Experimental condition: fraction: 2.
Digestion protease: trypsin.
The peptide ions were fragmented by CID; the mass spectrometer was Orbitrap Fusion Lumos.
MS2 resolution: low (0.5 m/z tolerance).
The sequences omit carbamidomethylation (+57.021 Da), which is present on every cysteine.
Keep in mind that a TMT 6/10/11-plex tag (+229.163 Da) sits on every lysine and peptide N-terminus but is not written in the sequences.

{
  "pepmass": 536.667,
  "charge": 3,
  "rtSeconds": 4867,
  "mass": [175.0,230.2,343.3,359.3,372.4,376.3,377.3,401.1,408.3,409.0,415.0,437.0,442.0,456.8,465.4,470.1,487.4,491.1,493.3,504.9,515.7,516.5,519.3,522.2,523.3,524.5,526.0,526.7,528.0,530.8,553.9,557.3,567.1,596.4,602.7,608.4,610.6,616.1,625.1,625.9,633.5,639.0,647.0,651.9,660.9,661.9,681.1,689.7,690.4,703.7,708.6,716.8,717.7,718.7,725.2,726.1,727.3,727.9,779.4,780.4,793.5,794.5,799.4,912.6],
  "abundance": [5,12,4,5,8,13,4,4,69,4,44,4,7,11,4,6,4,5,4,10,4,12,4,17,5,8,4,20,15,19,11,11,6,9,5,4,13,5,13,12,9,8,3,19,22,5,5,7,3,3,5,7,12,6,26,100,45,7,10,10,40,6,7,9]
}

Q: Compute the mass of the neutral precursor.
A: Take the m/z, subtract 1.00728, multiply what remains by 3, and you get 1606.979 Da.

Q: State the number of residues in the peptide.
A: It contains 10 residues.

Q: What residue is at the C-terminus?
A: Residue: arginine (R).

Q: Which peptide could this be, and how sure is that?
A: IKDGSFITLR
Probability correct: 98%
Close rivals: none close

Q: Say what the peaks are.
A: 175.0 y1; 793.5 y7; 633.5 y9++; 343.3 b1; 408.3 b3++; 553.9 b6++; 610.6 b7++; 660.9 b8++; 717.7 b9++; 651.9 b8-H2O++; 530.8 precursor-H2O+++; 794.5 y7 isotope

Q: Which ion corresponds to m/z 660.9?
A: m/z 660.9 is b8++: the first 8 residues (IKDGSFIT), charge 2+.

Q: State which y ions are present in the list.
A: y1, y7 and y9.

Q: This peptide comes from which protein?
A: Basic helix-loop-helix ARNT-like protein 1 (BMAL1, O00327), residues 408 to 417.